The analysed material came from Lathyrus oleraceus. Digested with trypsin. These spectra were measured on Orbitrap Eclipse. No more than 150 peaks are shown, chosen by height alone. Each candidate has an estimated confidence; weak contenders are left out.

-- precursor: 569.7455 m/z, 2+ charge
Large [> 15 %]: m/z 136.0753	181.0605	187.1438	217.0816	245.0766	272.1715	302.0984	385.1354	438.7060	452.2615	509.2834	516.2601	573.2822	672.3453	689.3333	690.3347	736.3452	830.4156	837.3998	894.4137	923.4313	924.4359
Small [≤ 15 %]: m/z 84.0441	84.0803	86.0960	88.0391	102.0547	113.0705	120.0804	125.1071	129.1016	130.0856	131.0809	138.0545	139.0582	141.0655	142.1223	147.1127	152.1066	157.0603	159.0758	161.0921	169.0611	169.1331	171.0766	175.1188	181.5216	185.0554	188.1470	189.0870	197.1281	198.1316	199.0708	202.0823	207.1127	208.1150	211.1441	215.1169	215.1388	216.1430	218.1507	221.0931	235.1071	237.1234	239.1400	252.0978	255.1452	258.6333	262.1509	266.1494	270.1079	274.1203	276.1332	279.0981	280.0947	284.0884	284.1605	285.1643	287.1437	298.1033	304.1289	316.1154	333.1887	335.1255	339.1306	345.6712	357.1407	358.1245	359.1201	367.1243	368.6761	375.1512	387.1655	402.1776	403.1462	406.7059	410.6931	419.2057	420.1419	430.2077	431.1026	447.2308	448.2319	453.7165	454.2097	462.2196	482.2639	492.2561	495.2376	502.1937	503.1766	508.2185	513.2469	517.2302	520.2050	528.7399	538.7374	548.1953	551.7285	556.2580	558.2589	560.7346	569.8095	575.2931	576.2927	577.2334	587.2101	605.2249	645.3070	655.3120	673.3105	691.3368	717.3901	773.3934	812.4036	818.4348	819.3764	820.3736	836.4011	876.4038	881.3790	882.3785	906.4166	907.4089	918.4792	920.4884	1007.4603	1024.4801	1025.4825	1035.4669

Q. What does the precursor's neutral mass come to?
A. The m/z less the proton mass (1.00728), all multiplied by 2, is 1137.476 Da.

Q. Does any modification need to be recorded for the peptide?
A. Yes, it carries oxidation on M8.

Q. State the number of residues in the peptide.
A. Length: 10 residues.

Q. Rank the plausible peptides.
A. DEGTYGPM[+15.9949]PR
Match confidence: 99%

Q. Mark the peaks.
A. [(84.0441, "imm E-H2O"), (88.0391, "a1"), (102.0547, "imm E"), (131.0809, "internal GT-CO"), (136.0753, "imm Y"), (141.0655, "internal GT-H2O"), (159.0758, "internal GT"), (175.1188, "y1"), (217.0816, "a2"), (221.0931, "internal YG"), (245.0766, "b2"), (255.1452, "y2-NH3"), (272.1715, "y2"), (284.0884, "b3-H2O"), (287.1437, "y5²⁺"), (302.0984, "b3"), (368.6761, "y6²⁺"), (375.1512, "a4"), (385.1354, "b4-H2O"), (402.1776, "y3-NH3"), (403.1462, "b4"), (419.2057, "y3"), (438.7060, "y8-H2O²⁺"), (452.2615, "y4-CH4SO"), (509.2834, "y5-CH4SO"), (516.2601, "y4"), (548.1953, "b5-H2O"), (556.2580, "y5-NH3"), (560.7346, "parent-H2O²⁺"), (573.2822, "y5"), (605.2249, "b6-H2O"), (672.3453, "y6-CH4SO"), (736.3452, "y6"), (773.3934, "y7-CH4SO"), (819.3764, "y7-H2O"), (820.3736, "y7-H2O M+1"), (830.4156, "y8-CH4SO"), (837.3998, "y7"), (876.4038, "y8-H2O"), (894.4137, "y8")]
Apparently also in the isolation window: LTSFNQNASR/2 at m/z 569.29, with b2 215.1388, y2 262.1509, y3 333.1887, y4 447.2308, y5 575.2931, y6 689.3333, b6 691.3368, y7 836.4011, y8 923.4313, y9 1024.4801